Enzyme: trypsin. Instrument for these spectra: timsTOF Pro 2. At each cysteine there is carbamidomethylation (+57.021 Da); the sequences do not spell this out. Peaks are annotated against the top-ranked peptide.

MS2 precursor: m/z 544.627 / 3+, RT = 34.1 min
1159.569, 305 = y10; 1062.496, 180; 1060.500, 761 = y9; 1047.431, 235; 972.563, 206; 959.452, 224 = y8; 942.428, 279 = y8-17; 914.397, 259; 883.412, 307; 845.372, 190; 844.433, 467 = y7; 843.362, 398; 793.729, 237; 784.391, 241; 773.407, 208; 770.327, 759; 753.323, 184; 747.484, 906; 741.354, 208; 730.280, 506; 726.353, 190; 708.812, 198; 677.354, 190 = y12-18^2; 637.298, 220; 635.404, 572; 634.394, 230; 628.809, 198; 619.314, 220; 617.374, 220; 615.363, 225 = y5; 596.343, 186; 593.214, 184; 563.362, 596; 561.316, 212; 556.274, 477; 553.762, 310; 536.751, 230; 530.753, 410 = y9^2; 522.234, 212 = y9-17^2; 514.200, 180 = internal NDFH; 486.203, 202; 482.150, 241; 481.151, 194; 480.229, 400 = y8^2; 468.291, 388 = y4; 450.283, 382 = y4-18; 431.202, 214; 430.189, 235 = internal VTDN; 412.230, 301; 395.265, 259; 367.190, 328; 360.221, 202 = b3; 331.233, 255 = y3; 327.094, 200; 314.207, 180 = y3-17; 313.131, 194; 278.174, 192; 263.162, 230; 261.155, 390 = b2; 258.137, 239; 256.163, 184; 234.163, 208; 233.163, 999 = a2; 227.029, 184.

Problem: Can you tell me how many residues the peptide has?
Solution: The peptide has 14 residues.

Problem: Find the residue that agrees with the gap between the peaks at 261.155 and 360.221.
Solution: The observed gap, 99.066, agrees with the residue mass of valine (V), 99.068.

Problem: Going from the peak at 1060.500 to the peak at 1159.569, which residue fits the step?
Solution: The interval measures 99.069 and matches valine (V), residue mass 99.068.

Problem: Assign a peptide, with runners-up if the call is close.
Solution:
1) FLVLVTDNDFHLAK | 99%

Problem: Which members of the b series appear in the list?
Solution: b2 and b3.

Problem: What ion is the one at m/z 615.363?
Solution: Peak at m/z 615.363, assigned y5: the last 5 residues (FHLAK), charge 1+.

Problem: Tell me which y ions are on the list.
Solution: y3, y4, y5, y7, y8, y9 and y10.

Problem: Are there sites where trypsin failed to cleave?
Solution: No missed sites.